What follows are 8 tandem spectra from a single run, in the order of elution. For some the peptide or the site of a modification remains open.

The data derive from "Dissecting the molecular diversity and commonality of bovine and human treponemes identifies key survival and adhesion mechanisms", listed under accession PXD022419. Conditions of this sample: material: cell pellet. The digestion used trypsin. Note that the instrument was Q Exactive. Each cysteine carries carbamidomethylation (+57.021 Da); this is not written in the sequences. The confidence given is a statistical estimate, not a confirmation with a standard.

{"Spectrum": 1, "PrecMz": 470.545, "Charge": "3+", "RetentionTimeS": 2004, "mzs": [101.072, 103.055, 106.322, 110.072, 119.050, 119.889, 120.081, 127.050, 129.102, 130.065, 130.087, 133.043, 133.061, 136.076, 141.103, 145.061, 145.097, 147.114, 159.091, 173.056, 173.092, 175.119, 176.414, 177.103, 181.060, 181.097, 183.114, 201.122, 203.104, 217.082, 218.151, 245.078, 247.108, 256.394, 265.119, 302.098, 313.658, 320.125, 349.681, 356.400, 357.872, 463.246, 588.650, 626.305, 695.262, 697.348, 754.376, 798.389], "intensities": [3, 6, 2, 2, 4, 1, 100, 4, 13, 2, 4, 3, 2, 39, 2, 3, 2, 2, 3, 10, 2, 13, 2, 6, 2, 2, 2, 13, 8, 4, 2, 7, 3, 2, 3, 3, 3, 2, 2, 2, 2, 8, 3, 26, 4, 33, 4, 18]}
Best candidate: FGDEYTAYCKR
Chance of being right: 0.99
Peak labels: {"120.081": "immonium F", "133.043": "immonium C(cam)", "136.076": "immonium Y", "145.061": "internal-GD-CO", "145.097": "internal-TA-CO", "173.056": "internal-GD", "173.092": "internal-TA", "175.119": "y1", "177.103": "a2", "217.082": "internal-DE-CO", "245.078": "internal-DE", "247.108": "internal-YT-H2O", "265.119": "internal-YT", "302.098": "internal-GDE", "313.658": "y4 2+", "320.125": "b3", "463.246": "y3", "626.305": "y4", "695.262": "b6-H2O", "697.348": "y5", "798.389": "y6"}

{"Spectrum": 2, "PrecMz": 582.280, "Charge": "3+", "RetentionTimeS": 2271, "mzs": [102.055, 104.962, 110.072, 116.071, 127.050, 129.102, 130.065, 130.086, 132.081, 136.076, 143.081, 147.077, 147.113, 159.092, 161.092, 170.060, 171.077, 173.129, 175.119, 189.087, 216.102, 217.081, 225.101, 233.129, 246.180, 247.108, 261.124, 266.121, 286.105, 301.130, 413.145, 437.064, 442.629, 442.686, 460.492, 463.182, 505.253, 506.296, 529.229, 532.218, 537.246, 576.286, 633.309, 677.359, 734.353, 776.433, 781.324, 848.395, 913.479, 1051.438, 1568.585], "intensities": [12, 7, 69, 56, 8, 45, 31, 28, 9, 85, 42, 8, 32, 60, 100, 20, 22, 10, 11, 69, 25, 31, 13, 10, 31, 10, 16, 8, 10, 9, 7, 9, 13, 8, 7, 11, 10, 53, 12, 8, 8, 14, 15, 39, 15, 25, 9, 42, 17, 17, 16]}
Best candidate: TSSEYTYHVGNPYVK
Chance of being right: 0.99
Peak labels: {"102.055": "immonium E", "110.072": "immonium H", "129.102": "y1-H2O", "130.086": "y1-NH3", "136.076": "immonium Y", "147.113": "y1", "161.092": "a2", "171.077": "b2-H2O", "189.087": "b2", "217.081": "internal-SE", "233.129": "internal-PY-CO", "246.180": "y2", "261.124": "internal-PY", "301.130": "internal-YH", "506.296": "y4", "677.359": "y6", "776.433": "y7", "913.479": "y8"}

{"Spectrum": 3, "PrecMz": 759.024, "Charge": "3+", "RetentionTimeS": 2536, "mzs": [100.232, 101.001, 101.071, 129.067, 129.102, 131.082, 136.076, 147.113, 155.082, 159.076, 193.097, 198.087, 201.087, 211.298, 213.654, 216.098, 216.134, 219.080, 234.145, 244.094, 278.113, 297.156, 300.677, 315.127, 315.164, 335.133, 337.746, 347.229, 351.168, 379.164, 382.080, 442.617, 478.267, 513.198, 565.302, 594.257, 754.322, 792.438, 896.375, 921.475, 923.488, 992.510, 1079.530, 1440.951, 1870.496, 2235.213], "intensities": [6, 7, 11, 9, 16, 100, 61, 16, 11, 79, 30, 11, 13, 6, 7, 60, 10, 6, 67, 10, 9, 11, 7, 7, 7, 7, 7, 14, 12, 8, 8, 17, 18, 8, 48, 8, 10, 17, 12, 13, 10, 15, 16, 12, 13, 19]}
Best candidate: SAGYNTSSQATGASAENISMISK
Chance of being right: 0.99
Peak labels: {"101.071": "immonium Q", "129.067": "internal-AG", "129.102": "y1-H2O", "131.082": "a2", "136.076": "immonium Y", "147.113": "y1", "159.076": "b2", "198.087": "b3-H2O", "201.087": "internal-AE", "216.098": "b3", "216.134": "y2-H2O", "219.080": "internal-SM", "234.145": "y2", "244.094": "internal-EN", "278.113": "internal-YN", "297.156": "internal-NIS-H2O", "315.164": "internal-NIS", "335.133": "internal-GYN", "347.229": "y3", "351.168": "a4", "379.164": "b4", "478.267": "y4", "565.302": "y5", "594.257": "b6", "792.438": "y7", "896.375": "b9", "921.475": "y8", "992.510": "y9", "1079.530": "y10"}

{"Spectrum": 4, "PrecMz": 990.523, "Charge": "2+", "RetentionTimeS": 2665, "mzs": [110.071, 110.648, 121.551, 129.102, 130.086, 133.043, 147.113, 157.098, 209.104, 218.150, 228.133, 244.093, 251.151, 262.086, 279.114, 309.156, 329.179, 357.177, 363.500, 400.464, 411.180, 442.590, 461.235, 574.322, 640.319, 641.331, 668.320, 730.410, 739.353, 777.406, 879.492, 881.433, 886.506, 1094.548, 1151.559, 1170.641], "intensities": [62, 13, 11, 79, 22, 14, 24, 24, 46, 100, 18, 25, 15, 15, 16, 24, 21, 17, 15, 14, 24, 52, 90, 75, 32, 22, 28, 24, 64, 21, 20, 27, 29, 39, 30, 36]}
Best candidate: GVTCIHAAAGGVGVGVINEAK
Chance of being right: 0.99
Peak labels: {"110.071": "immonium H", "129.102": "a2", "130.086": "y1-NH3", "133.043": "immonium C(cam)", "147.113": "y1", "157.098": "b2", "209.104": "internal-HA", "218.150": "y2", "228.133": "internal-IN", "244.093": "internal-NE", "251.151": "internal-IH", "262.086": "internal-TC", "329.179": "y3-H2O", "357.177": "internal-INE", "411.180": "internal-CIH", "461.235": "y4", "574.322": "y5", "668.320": "b6", "730.410": "y7", "739.353": "b7", "881.433": "b9", "886.506": "y9", "1094.548": "b12", "1151.559": "b13", "1170.641": "y13"}

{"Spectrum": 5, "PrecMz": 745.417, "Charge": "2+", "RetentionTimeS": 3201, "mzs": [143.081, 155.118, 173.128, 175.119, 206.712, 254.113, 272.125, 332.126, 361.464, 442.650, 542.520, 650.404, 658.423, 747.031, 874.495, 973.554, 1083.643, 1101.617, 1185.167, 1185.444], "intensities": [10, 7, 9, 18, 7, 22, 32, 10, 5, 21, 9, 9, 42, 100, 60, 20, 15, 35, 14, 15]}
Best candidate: TSTVQVTDLGITVR
Chance of being right: 0.90
Peak labels: {"175.119": "y1", "272.125": "b3-H2O", "658.423": "y6", "874.495": "y8", "973.554": "y9", "1101.617": "y10"}

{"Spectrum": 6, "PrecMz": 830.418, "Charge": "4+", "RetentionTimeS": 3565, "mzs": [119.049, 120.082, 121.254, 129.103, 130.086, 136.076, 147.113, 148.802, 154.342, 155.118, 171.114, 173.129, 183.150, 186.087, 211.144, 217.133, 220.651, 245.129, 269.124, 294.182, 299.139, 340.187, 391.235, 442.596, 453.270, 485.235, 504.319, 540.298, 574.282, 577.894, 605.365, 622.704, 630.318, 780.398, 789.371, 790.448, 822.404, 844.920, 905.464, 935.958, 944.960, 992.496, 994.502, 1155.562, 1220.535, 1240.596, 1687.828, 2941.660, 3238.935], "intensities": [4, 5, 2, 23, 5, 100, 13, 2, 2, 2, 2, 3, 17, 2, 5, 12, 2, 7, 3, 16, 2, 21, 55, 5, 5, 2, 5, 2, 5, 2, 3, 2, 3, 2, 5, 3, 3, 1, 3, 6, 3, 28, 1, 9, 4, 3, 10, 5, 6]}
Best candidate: KTDASASQTNSEKPIEISLYYSDNATLPFK
Chance of being right: 0.90
Peak labels: {"120.082": "immonium F", "129.103": "y1-H2O", "130.086": "y1-NH3", "136.076": "immonium Y", "147.113": "y1", "183.150": "internal-PI-CO", "186.087": "internal-NA", "211.144": "internal-PI", "217.133": "internal-PF-CO", "245.129": "internal-PF", "294.182": "y2", "340.187": "internal-PIE", "391.235": "y3", "453.270": "internal-PIEI", "485.235": "b5-H2O", "504.319": "y4", "540.298": "internal-PIEIS", "574.282": "b6", "605.365": "y5", "789.371": "b8", "790.448": "y7", "905.464": "y8", "935.958": "b18-NH3 2+", "992.496": "y9", "1155.562": "y10", "1220.535": "b12", "1687.828": "b16"}

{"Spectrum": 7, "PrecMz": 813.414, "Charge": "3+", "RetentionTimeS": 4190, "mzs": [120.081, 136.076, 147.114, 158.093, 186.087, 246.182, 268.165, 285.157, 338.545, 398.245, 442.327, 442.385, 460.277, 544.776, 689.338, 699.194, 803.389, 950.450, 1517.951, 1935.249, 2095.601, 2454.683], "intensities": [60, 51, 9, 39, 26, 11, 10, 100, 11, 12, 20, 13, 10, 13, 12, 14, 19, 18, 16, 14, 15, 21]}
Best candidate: NAVITQNGDIYSIVFNNDDVVK
Chance of being right: 0.90
Peak labels: {"120.081": "immonium F", "136.076": "immonium Y", "147.114": "y1", "158.093": "a2", "186.087": "b2", "246.182": "y2", "285.157": "b3", "398.245": "b4", "460.277": "y4", "803.389": "y7", "950.450": "y8"}

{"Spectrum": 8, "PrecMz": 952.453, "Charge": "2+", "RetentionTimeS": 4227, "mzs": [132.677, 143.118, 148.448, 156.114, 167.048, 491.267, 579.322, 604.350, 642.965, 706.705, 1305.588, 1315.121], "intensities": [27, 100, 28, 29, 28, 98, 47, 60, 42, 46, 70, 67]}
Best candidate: GIEDALSCYQYLCALK
Chance of being right: 0.60
Competing matches: other [0.40]
Peak labels: {"143.118": "a2", "491.267": "y4", "604.350": "y5", "1305.588": "y10"}